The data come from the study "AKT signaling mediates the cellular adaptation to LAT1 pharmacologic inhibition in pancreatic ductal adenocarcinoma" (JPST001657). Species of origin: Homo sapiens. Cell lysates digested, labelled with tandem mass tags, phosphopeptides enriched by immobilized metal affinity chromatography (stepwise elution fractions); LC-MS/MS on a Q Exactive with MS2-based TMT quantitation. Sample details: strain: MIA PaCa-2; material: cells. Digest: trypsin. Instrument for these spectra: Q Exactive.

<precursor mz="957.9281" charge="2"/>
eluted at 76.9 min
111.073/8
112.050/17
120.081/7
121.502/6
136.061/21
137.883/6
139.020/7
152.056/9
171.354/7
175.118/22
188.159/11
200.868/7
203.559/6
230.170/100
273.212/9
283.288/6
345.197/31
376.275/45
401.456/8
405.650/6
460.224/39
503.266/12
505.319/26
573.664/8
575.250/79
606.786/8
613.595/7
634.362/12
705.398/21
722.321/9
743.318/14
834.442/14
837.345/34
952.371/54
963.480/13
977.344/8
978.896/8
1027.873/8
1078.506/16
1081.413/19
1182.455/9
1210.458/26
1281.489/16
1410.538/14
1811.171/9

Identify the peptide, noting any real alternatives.
  (tmt)-DDDFDDEEAEEK(tmt) 99%

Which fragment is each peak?
376.28 y1
505.32 y2
634.36 y3
705.40 y4
834.44 y5
963.48 y6
1078.51 y7
345.20 b1
460.22 b2
575.25 b3
722.32 b4
837.35 b5
952.37 b6
1081.41 b7
1210.46 b8
1281.49 b9
1410.54 b10
1182.46 a8
120.08 imm. F
230.17 tag ion

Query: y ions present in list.
y1, y2, y3, y4, y5, y6 and y7.